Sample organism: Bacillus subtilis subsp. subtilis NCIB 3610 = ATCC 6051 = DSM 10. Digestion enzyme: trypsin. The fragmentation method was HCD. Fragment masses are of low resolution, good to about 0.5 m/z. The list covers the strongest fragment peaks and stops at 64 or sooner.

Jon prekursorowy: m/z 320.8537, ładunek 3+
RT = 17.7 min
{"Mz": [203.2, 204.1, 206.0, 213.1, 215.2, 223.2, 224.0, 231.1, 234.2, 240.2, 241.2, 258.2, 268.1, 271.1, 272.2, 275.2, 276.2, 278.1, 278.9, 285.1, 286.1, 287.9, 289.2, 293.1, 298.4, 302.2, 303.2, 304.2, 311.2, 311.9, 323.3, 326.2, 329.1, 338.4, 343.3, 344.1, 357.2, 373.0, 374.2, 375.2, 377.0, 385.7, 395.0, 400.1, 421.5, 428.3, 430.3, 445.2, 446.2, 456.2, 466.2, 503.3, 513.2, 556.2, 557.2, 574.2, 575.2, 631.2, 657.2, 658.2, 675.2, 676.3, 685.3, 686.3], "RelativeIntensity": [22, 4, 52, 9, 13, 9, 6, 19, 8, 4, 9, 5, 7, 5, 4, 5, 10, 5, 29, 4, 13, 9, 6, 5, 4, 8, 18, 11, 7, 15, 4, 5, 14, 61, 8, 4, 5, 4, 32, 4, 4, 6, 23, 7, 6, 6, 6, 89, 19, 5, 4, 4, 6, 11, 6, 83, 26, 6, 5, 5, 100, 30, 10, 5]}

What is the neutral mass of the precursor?
That works out to 959.539 Da: (m/z − 1.00728) × 3.

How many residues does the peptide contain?
Length: 9 residues.

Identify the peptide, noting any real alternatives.
TALTEAAKR - confident, 99%

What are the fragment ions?
* 303.2 = y2
* 374.2 = y3
* 445.2 = y4
* 223.2 = y4^2+
* 574.2 = y5
* 287.9 = y5^2+
* 675.2 = y6
* 338.4 = y6^2+
* 395.0 = y7^2+
* 430.3 = y8^2+
* 286.1 = b3
* 357.2 = y3-NH3
* 268.1 = b3-H2O
* 258.2 = a3
* 375.2 = y3 13C
* 446.2 = y4 13C
* 575.2 = y5 13C
* 676.3 = y6 13C

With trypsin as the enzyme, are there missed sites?
The chain stayed uncut after K8, which makes 1.

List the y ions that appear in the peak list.
y2, y3, y4, y5, y6, y7 and y8.

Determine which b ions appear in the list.
b3.